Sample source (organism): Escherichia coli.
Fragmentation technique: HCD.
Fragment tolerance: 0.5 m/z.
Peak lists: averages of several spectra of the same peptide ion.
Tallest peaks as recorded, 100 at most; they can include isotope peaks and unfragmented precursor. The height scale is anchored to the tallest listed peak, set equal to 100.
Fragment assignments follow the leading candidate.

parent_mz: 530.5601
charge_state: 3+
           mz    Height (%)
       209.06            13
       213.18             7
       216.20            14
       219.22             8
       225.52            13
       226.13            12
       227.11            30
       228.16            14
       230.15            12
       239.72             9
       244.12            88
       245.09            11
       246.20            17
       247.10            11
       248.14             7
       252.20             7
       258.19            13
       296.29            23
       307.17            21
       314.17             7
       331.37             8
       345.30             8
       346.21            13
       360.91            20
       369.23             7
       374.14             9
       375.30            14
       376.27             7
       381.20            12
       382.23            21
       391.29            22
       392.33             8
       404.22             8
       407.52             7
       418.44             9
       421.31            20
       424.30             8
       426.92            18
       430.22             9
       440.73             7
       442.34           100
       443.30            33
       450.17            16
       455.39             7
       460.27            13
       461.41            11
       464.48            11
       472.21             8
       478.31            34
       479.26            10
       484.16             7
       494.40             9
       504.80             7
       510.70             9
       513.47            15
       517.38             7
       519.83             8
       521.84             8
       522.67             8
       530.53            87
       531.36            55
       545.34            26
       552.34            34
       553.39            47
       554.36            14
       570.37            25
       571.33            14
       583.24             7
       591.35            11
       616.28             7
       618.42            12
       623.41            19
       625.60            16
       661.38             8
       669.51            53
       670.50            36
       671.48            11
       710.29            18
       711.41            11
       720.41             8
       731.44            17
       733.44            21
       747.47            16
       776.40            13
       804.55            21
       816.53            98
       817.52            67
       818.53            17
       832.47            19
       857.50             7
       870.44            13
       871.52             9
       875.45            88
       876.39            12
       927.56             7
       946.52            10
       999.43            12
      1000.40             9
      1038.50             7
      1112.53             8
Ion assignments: y2 (307.17), y3 (421.31), y4 (552.34), y5 (623.41), y6 (710.29), y7 (870.44), y8 (999.43), y9 (1112.53), y10 2+ (625.60), b4 (478.31), b4 2+ (239.72), b5 (591.35), b5 2+ (296.29), b6 (720.41), b6 2+ (360.91), b7 2+ (440.73), b9 (1038.50), b9 2+ (519.83), y3-NH3 (404.22), b4-H2O (460.27), b4 13C (479.26), y6 13C (711.41), y7 13C (871.52), y8 13C (1000.40)
Best candidate: PGWHIEC[Carbamidomethyl]SAMNC[Carbamidomethyl]K - 0.99
PTMs: carbamidomethylation on C7 and carbamidomethylation on C12; Calculated monoisotopic mass: 1588.6585 Da; Intensity explained: 18%; Cleavages seen: 9 of 12; Protein's organism: Escherichia coli; Order taken from the database: P1-W3, C12-K13